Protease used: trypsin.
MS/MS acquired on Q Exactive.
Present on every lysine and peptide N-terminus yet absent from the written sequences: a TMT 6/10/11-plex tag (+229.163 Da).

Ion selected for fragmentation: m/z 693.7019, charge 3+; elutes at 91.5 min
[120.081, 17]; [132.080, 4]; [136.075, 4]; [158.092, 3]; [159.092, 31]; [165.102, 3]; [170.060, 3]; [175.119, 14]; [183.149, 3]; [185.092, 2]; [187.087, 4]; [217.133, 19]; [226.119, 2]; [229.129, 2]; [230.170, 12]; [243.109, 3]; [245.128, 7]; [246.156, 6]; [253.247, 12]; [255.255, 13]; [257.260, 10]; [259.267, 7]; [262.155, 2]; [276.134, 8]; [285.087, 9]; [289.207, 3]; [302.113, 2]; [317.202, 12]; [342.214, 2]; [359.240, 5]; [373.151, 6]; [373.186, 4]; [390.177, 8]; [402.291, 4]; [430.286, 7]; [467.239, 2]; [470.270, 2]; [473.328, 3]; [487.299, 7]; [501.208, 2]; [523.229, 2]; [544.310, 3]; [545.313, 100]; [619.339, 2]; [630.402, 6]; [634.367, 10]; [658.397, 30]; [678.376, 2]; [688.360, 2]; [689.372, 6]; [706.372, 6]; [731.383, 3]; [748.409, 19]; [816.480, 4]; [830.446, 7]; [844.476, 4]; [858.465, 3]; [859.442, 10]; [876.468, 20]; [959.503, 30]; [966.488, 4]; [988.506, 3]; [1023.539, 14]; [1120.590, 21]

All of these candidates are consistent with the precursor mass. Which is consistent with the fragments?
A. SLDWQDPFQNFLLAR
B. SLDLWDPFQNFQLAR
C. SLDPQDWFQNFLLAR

B, namely SLDLWDPFQNFQLAR.

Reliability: 0.99
Fragment matches: 120.081 [F immonium], 158.092 [y1-NH3], 159.092 [W immonium], 175.119 [y1], 217.133 [int(PF-CO)], 229.129 [y2-NH3], 230.170 [whole tag], 243.109 [int(QN)], 245.128 [int(PF)], 246.156 [y2], 276.134 [int(FQ)], 289.207 [a1], 302.113 [int(WD)], 317.202 [b1], 342.214 [y3-NH3], 359.240 [y3], 373.186 [int(PFQ)], 390.177 [int(FQN)], 402.291 [a2], 430.286 [b2], 470.270 [y4-NH3], 487.299 [y4], 545.313 [b3], 630.402 [a4], 634.367 [y5], 658.397 [b4], 731.383 [y6-NH3], 748.409 [y6], 816.480 [a5], 844.476 [b5], 859.442 [y7-NH3], 876.468 [y7], 959.503 [b6], 1023.539 [y8], 1120.590 [y9]